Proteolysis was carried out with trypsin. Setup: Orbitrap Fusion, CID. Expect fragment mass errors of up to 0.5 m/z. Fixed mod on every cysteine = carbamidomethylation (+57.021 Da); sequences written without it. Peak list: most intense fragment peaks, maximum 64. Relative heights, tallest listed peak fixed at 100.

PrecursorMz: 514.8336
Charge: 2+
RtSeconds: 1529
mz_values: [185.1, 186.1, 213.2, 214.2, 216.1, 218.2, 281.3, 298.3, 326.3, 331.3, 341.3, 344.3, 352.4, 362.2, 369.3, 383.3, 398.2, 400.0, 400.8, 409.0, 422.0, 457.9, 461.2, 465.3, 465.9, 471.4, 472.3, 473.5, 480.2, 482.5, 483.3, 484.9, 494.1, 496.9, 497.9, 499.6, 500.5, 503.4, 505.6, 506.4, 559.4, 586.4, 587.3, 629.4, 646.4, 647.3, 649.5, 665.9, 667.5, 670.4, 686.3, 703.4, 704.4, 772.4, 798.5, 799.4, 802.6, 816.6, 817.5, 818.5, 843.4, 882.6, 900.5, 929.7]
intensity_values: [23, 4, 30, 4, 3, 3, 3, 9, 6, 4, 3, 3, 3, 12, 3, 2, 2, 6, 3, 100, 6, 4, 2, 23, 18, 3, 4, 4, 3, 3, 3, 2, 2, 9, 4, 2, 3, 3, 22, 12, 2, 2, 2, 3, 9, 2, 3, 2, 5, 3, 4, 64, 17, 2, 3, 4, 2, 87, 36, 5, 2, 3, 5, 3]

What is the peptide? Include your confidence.
VLLGQGVSKK (confidence 99%)

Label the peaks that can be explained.
185.1,a(2)
213.2,b(2)
298.3,a(3)
326.3,b(3)
344.3,y(3)-H2O
362.2,y(3)
383.3,b(4)
409.0,y(8) 2+
465.3,y(9) 2+
500.5,y(5)-H2O
629.4,y(6)-NH3
646.4,y(6)
647.3,y(6) 13C
649.5,b(7)-H2O
667.5,b(7)
703.4,y(7)
704.4,y(7) 13C
798.5,y(8)-H2O
816.6,y(8)
817.5,y(8) 13C
882.6,b(9)
929.7,y(9)

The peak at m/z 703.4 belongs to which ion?
The peak at m/z 703.4 is assigned to y(7), which represents the last 7 residues (GQGVSKK), charge 1+.

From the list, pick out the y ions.
y3, y6, y7, y8 and y9.